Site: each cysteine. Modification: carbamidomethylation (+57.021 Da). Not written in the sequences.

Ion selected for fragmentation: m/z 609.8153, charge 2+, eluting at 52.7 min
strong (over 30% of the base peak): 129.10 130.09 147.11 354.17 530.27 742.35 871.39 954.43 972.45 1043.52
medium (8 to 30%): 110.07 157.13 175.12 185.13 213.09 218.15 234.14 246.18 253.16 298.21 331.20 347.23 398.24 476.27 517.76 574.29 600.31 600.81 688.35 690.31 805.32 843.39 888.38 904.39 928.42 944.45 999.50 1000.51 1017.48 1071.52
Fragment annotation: 157.13 -> a2; 175.12 -> y1; 185.13 -> b2; 298.21 -> b3; 354.17 -> y5++; 517.76 -> y8++; 574.29 -> y9++; 600.81 -> p-H2O++; 805.32 -> y6-NH3; 904.39 -> y7-NH3; 1017.48 -> y8-NH3
Best match: ALIVDESCRR
Certainty: probable
Other contenders: none close
Modified residues: only the fixed ones; Calculated mass: 1217.6187 Da; Precursor error: -2.1 ppm; Share of listed intensity explained: 22%; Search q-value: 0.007; Protein: Phostensin (Ppp1r18, Q8BQ30); Species: Mus musculus; Measured neutral mass: 1217.616 Da; Stretches of unproven order: V4-D5, E6-R9
Probably co-isolated: IRMEPDETVK, 2+, precursor 609.31. Ions: 147.11 -> y1; 246.18 -> y2; 347.23 -> y3; 476.27 -> y4; 530.27 -> b4; 688.35 -> y6; 742.35 -> b6; 871.39 -> b7; 972.45 -> b8; 1071.52 -> b9

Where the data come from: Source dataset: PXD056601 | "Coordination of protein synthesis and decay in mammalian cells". Taxon: Mus musculus. Enzyme used for proteolysis: trypsin. Note that the data were acquired on Orbitrap Exploris 480 with HCD fragmentation.